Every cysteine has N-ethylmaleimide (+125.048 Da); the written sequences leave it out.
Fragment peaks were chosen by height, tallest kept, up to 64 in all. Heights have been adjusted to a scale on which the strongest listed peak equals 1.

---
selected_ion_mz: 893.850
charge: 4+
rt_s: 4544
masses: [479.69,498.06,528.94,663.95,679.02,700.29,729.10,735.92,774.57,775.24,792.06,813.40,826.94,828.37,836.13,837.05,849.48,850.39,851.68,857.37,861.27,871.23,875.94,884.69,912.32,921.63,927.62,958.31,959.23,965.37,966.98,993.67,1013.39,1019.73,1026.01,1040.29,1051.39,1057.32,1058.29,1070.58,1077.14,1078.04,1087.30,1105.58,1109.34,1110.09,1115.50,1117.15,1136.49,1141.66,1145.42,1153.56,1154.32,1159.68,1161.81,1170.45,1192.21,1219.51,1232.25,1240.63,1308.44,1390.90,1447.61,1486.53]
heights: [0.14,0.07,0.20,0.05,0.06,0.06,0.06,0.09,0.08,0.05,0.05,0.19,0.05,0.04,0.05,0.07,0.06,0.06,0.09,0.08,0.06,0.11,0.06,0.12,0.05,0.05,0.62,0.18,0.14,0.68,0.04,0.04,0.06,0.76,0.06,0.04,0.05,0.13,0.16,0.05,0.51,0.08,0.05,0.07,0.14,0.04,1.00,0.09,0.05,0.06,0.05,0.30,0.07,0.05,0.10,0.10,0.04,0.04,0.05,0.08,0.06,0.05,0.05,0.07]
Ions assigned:
y8++: 479.69
y19+++: 813.40
y13++: 850.39
y20+++: 851.68
b14-H2O++ or y14-H2O++: 884.69
y21+++: 927.62
y8: 958.31
y8 isotope: 959.23
y22+++: 965.37
y16++: 1019.73
b16++: 1051.39
y24+++: 1058.29
y25+++: 1077.14
y26+++: 1115.50
y18++: 1161.81
y19++: 1219.51
y22++: 1447.61
Best candidate: LDDGDYLCDDGCHNSCPSCTPGQTQHYK (99%)
Modified residues: only the fixed ones | Calculated mass: 3571.3697 Da | Intensity explained: 59% | Bond coverage: 12 of 27 | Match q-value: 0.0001 | Protein: Mucin-2 (Fcgbp, E9Q9C6) | Location: 226-253 | Species: Mus musculus | Measured neutral mass: 3571.371 Da | Order not shown by the fragments: L1-D2, D5-Y6, G11-C12, H13-S15, P17-T20, P21-K28

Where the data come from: Proteins were proteolysed with trypsin. MS2 spectra: CID, acquired on Orbitrap Fusion Lumos. Fragment m/z values are accurate only to about 0.5.